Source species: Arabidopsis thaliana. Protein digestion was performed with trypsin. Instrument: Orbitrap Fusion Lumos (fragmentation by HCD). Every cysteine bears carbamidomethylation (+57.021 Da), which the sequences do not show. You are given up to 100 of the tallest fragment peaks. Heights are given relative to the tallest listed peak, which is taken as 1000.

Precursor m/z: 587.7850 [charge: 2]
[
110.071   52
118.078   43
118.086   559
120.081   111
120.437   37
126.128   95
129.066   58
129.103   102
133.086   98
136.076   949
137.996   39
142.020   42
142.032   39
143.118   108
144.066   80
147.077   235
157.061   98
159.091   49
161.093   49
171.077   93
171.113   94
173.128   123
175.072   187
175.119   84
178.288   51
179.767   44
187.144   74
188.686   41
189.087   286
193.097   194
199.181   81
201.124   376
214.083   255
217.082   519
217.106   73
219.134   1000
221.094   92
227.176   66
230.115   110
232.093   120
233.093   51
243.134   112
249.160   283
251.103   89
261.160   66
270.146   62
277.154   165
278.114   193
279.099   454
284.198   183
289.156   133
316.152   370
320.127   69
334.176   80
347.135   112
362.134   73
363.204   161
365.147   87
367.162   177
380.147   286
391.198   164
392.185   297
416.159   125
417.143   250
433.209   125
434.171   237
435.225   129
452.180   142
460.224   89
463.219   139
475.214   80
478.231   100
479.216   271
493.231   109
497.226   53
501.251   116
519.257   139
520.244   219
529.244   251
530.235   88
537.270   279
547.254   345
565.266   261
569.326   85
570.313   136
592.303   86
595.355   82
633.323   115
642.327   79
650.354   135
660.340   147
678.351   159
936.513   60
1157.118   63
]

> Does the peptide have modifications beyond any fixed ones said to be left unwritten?
Nope.

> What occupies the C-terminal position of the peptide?
It is valine (V).

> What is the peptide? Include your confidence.
SSGYGLIYDTV (almost certain, 99%)

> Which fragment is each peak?
219.13 → y2
136.08 → immonium Y
118.09 → y1
201.12 → y2-H2O
316.15 → y3-H2O
547.25 → b6-H2O
392.19 → internal IYD
380.15 → internal YDT
537.27 → a6
479.22 → y4-H2O
565.27 → b6
214.08 → b3-H2O
434.17 → b5-H2O
147.08 → a2
278.11 → internal GYG
175.07 → b2
284.20 → internal GLI
391.20 → internal GYGL
678.35 → b7
660.34 → b7-H2O
452.18 → b5
650.35 → a7
232.09 → b3
493.23 → internal IYDT
157.06 → b2-H2O
365.15 → internal SGYG
592.30 → y5-H2O
334.18 → internal YGL
362.13 → internal YDT-H2O
497.23 → y4